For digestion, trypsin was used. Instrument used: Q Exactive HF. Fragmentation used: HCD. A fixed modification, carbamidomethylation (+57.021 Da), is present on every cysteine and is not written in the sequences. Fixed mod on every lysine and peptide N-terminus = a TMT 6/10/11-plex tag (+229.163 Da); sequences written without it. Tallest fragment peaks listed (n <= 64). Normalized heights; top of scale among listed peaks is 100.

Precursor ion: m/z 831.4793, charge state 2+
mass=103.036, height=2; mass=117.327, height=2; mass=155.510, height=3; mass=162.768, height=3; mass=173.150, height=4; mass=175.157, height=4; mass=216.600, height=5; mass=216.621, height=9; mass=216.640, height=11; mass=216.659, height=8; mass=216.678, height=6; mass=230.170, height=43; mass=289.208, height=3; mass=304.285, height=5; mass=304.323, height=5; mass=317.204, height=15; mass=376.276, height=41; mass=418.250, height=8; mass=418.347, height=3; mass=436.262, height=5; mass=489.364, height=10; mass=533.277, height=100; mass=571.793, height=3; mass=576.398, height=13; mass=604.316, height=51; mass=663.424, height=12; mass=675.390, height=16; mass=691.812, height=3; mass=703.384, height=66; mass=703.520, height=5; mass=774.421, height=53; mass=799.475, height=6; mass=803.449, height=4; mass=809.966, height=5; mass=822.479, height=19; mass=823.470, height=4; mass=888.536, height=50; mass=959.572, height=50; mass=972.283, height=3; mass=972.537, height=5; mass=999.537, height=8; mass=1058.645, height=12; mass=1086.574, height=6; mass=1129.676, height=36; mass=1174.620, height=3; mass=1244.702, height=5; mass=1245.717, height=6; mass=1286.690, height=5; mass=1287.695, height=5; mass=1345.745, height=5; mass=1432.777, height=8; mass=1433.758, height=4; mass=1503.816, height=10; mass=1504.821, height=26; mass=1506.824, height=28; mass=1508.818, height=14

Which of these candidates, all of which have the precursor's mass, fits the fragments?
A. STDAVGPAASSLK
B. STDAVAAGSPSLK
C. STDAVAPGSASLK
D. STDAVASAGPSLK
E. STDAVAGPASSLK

Result: E, STDAVAGPASSLK.

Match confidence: 99%
Peak assignments:
intact tag 230.17
a1 289.21
b1 317.20
y1 376.28
b2 418.25
y7-NH3 2+ 436.26
y2 489.36
b3 533.28
y3 576.40
b4 604.32
y4 663.42
a5 675.39
b5 703.38
b6 774.42
prec-H2O 2+ 822.48
y7 888.54
y8 959.57
b9 999.54
y9 1058.65
b10 1086.57
y10 1129.68
y11 1244.70
b12 1286.69
b12 iso1 1287.70
y12 1345.75